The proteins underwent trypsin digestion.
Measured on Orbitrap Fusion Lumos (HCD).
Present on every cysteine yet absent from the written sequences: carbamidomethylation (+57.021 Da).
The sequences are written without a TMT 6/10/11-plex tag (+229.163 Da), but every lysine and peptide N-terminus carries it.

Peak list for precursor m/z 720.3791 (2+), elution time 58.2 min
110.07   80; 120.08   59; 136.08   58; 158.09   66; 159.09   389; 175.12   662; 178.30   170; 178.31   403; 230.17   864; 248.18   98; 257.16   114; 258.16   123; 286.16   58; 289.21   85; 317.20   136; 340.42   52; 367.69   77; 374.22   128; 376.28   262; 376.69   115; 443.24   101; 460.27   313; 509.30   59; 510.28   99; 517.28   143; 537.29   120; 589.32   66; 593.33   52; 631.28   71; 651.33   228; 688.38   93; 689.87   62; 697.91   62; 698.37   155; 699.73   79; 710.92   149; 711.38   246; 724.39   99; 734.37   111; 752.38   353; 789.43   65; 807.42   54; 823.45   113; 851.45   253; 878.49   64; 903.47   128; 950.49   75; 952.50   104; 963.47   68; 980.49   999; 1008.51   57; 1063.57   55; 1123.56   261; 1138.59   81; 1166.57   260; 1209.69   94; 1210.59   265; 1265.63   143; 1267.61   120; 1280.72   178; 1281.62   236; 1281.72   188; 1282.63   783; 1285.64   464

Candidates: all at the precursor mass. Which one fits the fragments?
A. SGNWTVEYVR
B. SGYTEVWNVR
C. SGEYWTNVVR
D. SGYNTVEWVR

Option D. Matches among the b and y ions: 7 for A, 8 for B, 6 for C and 15 for D.

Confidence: near certain
What each peak is: 175.12 (y1), 460.27 (y3), 688.38 (y5), 789.43 (y6), 903.47 (y7), 1123.56 (y9), 317.20 (b1), 374.22 (b2), 537.29 (b3), 651.33 (b4), 752.38 (b5), 851.45 (b6), 980.49 (b7), 1166.57 (b8), 1265.63 (b9), 158.09 (y1-NH3), 257.16 (y2-NH3), 443.24 (y3-NH3), 734.37 (b5-H2O), 963.47 (b7-NH3), 289.21 (a1), 509.30 (a3), 724.39 (a5), 823.45 (a6), 952.50 (a7), 711.38 (parent-H2O(2+)), 258.16 (int. WV-CO), 286.16 (int. WV), 136.08 (Y immonium), 159.09 (W immonium), 230.17 (intact tag)